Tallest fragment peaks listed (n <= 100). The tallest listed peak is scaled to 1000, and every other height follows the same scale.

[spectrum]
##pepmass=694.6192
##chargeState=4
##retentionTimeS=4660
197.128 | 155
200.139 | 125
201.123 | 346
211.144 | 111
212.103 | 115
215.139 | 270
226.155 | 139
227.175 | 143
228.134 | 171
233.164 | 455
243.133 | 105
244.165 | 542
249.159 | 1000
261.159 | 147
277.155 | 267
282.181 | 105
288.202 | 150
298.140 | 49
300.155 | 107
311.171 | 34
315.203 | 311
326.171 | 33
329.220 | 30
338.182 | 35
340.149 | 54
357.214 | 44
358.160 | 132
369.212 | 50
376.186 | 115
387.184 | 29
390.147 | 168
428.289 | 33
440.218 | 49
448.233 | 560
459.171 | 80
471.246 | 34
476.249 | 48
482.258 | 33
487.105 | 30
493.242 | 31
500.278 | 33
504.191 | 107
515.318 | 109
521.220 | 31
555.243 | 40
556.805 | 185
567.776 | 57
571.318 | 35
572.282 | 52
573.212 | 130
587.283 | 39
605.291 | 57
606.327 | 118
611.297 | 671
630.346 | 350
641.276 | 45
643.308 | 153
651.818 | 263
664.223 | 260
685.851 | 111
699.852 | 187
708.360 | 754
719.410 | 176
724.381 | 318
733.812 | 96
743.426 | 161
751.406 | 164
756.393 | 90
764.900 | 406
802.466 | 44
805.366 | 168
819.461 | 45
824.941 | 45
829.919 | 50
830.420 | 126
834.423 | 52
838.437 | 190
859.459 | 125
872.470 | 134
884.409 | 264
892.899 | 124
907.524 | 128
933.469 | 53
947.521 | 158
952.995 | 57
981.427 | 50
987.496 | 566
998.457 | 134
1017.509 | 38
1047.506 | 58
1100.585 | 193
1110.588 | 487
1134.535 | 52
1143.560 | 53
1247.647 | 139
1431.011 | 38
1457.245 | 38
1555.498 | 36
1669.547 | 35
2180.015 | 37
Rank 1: KAFEEAEKNAPSIIFIDEIDSIAPK [0.99]
Modifications: none; Molecular formula: C126H199N29O41; Precursor mass error: +3.6 ppm; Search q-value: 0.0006; Residues whose order the peaks leave open: K1-A2, F3-E4, A6-E7, A10-S12, P24-K25
Matched peaks:
m/z 200.139: b2
m/z 201.123: int SI
m/z 215.139: int EI-CO
m/z 226.155: y2-H2O
m/z 227.175: int II
m/z 233.164: int IF-CO
m/z 243.133: int EI
m/z 244.165: y2
m/z 249.159: y5-H2O²⁺
m/z 261.159: int IF
m/z 282.181: int IAP
m/z 315.203: y3
m/z 340.149: int IDE-H2O
m/z 358.160: int IDE
m/z 369.212: int APSI
m/z 376.186: int FID
m/z 387.184: int DSIA
m/z 428.289: y4
m/z 459.171: int EEAE
m/z 471.246: int IDEI
m/z 476.249: b4
m/z 515.318: y5
m/z 587.283: b5-H2O
m/z 605.291: b5
m/z 630.346: y6
m/z 643.308: b12-NH3²⁺
m/z 651.818: b12²⁺
m/z 699.852: b13-NH3²⁺
m/z 708.360: b13²⁺
m/z 724.381: y20³⁺
m/z 743.426: y7
m/z 756.393: b14-NH3²⁺
m/z 764.900: b14²⁺
m/z 805.366: b7
m/z 829.919: b15-NH3²⁺
m/z 838.437: b15²⁺
m/z 872.470: y8
m/z 933.469: b8
m/z 987.496: y9
m/z 1047.506: b9
m/z 1100.585: y10
m/z 1247.647: y11

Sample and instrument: The digest was prepared with trypsin. Spectra were acquired on Q Exactive HF.